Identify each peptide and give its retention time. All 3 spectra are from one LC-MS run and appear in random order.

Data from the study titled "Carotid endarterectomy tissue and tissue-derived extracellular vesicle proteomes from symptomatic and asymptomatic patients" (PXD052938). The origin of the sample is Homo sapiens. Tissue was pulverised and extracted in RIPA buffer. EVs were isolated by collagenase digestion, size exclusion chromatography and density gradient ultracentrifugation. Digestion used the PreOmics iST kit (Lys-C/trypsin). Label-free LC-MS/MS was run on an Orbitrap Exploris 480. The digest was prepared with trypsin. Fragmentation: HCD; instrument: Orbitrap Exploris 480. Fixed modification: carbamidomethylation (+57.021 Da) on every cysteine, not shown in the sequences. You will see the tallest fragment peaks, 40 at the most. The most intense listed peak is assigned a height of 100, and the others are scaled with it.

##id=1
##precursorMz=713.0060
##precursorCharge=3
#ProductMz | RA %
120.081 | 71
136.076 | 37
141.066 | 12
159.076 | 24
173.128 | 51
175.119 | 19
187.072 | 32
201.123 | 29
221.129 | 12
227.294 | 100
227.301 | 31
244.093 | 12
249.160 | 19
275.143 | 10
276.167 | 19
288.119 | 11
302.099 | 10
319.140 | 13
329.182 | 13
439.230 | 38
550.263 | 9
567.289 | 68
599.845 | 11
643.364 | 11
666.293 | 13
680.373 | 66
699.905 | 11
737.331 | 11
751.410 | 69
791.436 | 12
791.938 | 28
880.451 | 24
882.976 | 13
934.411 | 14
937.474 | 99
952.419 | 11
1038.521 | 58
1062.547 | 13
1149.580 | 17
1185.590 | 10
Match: SLQW[+3.9949]M[+15.9949]AGGTFTGEALQYTR
Certainty: 90%
Fragment ions:
Imm-F 120.08
Imm-Y 136.08
internal GT-H2O 141.07
internal GT 159.08
a(2) 173.13
y(1) 175.12
internal GE 187.07
b(2) 201.12
y(4)-H2O^2 275.14
y(2) 276.17
internal TGE 288.12
internal QW[+3.9949] 319.14
b(3) 329.18
y(3) 439.23
y(4)-NH3 550.26
y(4) 567.29
b(5) 666.29
y(5) 680.37
b(6) 737.33
y(6) 751.41
y(7) 880.45
b(9)-H2O 934.41
y(8) 937.47
b(9) 952.42
y(9) 1038.52
y(10) 1185.59
Elution time: 62.6 minutes

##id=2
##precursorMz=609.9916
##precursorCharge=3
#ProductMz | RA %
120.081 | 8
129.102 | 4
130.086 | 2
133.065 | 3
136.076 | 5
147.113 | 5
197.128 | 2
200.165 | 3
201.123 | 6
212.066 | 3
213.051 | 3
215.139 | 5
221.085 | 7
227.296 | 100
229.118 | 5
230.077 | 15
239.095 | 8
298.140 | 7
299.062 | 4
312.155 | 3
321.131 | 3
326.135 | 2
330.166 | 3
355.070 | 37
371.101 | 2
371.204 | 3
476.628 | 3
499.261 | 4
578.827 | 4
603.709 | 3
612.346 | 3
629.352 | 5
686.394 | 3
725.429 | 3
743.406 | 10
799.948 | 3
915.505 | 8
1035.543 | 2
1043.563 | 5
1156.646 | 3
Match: DNIDITLQW[+3.9949]LIQHSK
Certainty: 90%
Fragment ions:
y(1)-H2O 129.10
y(1)-NH3 130.09
y(1) 147.11
b(2)-H2O 212.07
b(2)-NH3 213.05
b(2) 230.08
internal DIT-H2O 312.16
b(3)-NH3 326.14
internal DIT 330.17
y(3) 371.20
y(4) 499.26
y(9)^2 578.83
y(5) 612.35
y(10)^2 629.35
y(6) 725.43
y(12)^2 743.41
y(13)^2 799.95
y(7) 915.51
y(8) 1043.56
y(9) 1156.65
Elution time: 71.9 minutes

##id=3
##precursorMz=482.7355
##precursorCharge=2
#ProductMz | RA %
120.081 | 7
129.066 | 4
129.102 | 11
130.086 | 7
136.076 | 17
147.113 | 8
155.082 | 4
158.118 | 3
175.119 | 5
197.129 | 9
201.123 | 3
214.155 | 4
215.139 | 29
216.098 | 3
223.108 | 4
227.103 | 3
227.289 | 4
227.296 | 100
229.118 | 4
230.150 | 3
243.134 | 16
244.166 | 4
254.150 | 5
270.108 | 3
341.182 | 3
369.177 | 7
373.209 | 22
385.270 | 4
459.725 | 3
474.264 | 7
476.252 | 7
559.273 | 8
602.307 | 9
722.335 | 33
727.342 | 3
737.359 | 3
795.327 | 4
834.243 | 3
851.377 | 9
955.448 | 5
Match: LEYADPEK
Certainty: 99%
Fragment ions:
y(1)-H2O 129.10
y(1)-NH3 130.09
Imm-Y 136.08
y(1) 147.11
a(2) 215.14
b(2) 243.13
y(3) 373.21
y(5) 559.27
y(6) 722.34
y(7) 851.38
Elution time: 17.5 minutes